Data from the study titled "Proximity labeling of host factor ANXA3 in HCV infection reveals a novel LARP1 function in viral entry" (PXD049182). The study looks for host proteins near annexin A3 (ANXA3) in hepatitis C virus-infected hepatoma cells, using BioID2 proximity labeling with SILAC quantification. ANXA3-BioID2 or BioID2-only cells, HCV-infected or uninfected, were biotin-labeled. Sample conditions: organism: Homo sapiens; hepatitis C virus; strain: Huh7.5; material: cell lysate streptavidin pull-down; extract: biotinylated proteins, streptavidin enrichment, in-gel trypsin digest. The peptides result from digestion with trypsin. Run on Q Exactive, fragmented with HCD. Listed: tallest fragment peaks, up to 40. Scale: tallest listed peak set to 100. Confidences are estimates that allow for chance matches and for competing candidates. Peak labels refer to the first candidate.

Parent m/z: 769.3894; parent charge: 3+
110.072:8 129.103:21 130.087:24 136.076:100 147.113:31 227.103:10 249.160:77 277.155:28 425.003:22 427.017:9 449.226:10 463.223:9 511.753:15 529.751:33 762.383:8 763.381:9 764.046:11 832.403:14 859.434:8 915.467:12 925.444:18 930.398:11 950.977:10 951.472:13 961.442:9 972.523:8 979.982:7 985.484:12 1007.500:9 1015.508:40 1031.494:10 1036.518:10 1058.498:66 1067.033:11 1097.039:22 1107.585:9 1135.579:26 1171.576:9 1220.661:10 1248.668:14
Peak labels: 147.113 -> y1, 961.442 -> y7, 1058.498 -> y8, 529.751 -> y8++, 1171.576 -> y9, 915.467 -> y14++, 979.982 -> y15++, 1015.508 -> y16++, 1097.039 -> y17++, 277.155 -> b2, 762.383 -> b6, 925.444 -> b7, 463.223 -> b7++, 511.753 -> b8++, 1135.579 -> b9, 1248.668 -> b10, 950.977 -> b15++, 129.103 -> y1-H2O, 130.087 -> y1-NH3, 249.160 -> a2, 1107.585 -> a9, 763.381 -> precursor-H2O+++, 136.076 -> Y immonium, 951.472 -> b15++ iso1
Putative peptide: LYAEERYPILPEYLQC(cam)VK with a sodium ion in place of a proton (+21.982 Da) (unlocalised) 0.90
Measured neutral mass: 2305.146 Da